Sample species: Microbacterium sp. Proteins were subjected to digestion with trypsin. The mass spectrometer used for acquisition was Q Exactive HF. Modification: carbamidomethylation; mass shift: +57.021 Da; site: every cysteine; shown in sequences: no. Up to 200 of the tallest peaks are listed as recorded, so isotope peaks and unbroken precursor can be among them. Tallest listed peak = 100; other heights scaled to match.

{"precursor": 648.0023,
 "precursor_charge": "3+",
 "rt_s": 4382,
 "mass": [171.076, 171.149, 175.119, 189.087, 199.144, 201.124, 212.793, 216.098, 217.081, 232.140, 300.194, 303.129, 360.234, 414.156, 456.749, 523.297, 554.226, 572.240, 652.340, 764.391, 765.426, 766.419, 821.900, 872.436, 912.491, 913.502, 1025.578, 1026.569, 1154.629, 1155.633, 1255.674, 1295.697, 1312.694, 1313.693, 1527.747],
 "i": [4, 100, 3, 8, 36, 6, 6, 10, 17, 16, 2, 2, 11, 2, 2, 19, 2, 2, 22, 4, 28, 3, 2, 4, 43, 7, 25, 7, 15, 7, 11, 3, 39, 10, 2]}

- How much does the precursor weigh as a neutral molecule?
  Evaluating 3 × (m/z − 1.00728) gives 1940.985 Da.

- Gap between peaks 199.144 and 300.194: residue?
  The observed gap, 101.050, agrees with the residue mass of threonine (T), 101.048.

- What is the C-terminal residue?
  The residue is arginine (R).

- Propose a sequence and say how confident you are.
  VVTDSQGTELFLEYKGR
Estimated probability: 0.99
Competing matches: none found

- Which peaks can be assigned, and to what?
  a(2) 171.149
y(7) 912.491
y(11) 1312.694
b(2) 199.144
y(6) 765.426
y(8) 1025.578
y(5) 652.340
y(4) 523.297
internal TD 217.081
y(2) 232.140
y(9) 1154.629
y(3) 360.234
y(10) 1255.674
y(11) isotope 1313.693
internal SQ 216.098
internal TD-CO 189.087
y(9) isotope 1155.633
y(7) isotope 913.502
internal VT 201.124
y(15)^2 872.436
y(13)^2 764.391
y(1) 175.119
y(14)^2 821.900
y(7)^2 456.749
b(3) 300.194

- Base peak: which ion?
  The m/z 171.149 peak is a(2), meaning the first 2 residues (VV), charge 1+, minus CO.

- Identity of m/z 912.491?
  What appears at m/z 912.491 is y(7), namely the last 7 residues (FLEYKGR), charge 1+.

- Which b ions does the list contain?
  b2 and b3.

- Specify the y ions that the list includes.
  y1, y2, y3, y4, y5, y6, y7, y8, y9, y10, y11, y13, y14 and y15.